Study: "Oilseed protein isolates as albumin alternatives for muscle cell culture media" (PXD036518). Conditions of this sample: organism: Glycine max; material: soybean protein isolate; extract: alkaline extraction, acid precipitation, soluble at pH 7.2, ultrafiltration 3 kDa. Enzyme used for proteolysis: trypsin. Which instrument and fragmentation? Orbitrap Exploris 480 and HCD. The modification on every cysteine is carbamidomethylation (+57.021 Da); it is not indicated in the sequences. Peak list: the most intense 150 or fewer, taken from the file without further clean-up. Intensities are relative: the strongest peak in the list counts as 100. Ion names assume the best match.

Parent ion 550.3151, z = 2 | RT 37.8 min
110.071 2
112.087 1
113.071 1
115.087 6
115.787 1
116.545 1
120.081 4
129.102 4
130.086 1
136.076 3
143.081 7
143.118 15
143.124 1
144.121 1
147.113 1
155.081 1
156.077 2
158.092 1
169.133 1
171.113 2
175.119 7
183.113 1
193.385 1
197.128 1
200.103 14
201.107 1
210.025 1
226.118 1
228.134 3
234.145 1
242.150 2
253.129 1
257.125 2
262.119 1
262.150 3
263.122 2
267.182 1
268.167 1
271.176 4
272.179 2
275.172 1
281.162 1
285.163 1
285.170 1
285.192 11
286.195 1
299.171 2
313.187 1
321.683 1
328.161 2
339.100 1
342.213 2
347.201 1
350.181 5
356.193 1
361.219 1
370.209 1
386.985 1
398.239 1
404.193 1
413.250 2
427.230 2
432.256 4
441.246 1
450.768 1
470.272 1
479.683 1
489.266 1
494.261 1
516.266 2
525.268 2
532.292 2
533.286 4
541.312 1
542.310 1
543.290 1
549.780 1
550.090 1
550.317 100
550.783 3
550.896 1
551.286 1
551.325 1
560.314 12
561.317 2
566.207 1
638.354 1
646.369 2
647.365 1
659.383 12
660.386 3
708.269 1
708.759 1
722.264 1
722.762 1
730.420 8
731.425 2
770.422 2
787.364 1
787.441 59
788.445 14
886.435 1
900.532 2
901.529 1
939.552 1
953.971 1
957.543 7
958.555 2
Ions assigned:
112.087 R-NH3 immonium
115.087 a2
143.081 b2
143.118 int GI-CO
144.121 int GI-CO iso1
158.092 y1-NH3
171.113 int GI
175.119 y1
200.103 b3
201.107 b3 iso1
228.134 int VQ
242.150 int AGI
262.150 y2
285.192 a4
286.195 a4 iso1
299.171 int AVQ
313.187 b4
321.683 y6-NH3 2+
342.213 a5
356.193 int GAVQ
361.219 y3
370.209 b5
398.239 int VQAV
413.250 a6
432.256 y4
441.246 b6
450.768 y9 2+
470.272 y10-H2O 2+
541.312 precursor-H2O 2+
543.290 y5-NH3
550.317 precursor 2+
560.314 y5
561.317 y5 iso1
659.383 y6
660.386 y6 iso1
730.420 y7
731.425 y7 iso1
770.422 y8-NH3
787.441 y8
788.445 y8 iso1
900.532 y9
901.529 y9 iso1
957.543 y10
958.555 y10 iso1
Rank 1: AAGIGAVQAVSR
Chance of being right: 99%
Explained intensity: 79%
Cleavages seen: 10 of 11
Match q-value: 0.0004
Measured neutral mass: 1098.616 Da
Stretches of unproven order: none